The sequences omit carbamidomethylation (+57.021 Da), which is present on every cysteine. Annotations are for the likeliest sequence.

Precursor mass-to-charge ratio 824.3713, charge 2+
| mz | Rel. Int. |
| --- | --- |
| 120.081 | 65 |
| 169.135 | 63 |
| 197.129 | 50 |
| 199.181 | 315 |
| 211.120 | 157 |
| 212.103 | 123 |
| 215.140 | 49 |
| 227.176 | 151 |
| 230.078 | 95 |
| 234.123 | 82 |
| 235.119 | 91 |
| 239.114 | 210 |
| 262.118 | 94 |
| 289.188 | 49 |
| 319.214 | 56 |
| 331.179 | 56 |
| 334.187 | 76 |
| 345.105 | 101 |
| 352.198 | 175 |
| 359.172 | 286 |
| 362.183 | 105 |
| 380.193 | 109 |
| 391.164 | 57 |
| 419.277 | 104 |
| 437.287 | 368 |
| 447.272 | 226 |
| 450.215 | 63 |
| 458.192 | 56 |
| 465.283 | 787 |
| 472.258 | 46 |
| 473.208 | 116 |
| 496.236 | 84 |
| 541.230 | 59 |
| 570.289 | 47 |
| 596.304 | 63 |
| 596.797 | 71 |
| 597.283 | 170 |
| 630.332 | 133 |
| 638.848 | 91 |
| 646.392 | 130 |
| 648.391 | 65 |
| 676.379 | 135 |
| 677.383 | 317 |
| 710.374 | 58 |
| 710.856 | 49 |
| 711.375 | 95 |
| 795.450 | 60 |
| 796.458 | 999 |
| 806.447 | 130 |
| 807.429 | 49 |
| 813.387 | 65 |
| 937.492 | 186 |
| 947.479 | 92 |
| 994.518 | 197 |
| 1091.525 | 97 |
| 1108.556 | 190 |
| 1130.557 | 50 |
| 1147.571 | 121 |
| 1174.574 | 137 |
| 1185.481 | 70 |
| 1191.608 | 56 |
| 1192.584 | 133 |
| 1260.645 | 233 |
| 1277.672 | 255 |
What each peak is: 120.08 (imm(F)) | 234.12 (a2+) | 262.12 (b2+) | 289.19 (y3+) | 391.16 (b3+) | 646.39 (y6+) | 947.48 (y9+)
Candidate: NFEYM[+15.9949]GEDPFLAAK
Chance of being right: 90%
PTMs: oxidation on M5; Calculated monoisotopic mass: 1646.7287 Da; Error: -0.4 ppm; Share of listed intensity explained: 6%; Bond coverage: 5 of 13; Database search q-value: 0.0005; From protein: Beta-glucosidase (SAMN05444388_104196, A0A1M5MJ83); Protein's organism: Flavobacterium johnsoniae; Measured neutral mass: 1646.728 Da; Order taken from the database: N1-F2, Y4-M5, G6-D8, P9-L11, A12-K14

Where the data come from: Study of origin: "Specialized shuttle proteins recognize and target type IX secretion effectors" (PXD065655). The sample was prepared from Flavobacterium johnsoniae. Digestion of the proteins employed trypsin. MS instrument: Q Exactive Plus. Where isotope peaks gave a fragment's charge, it was converted to its singly charged m/z.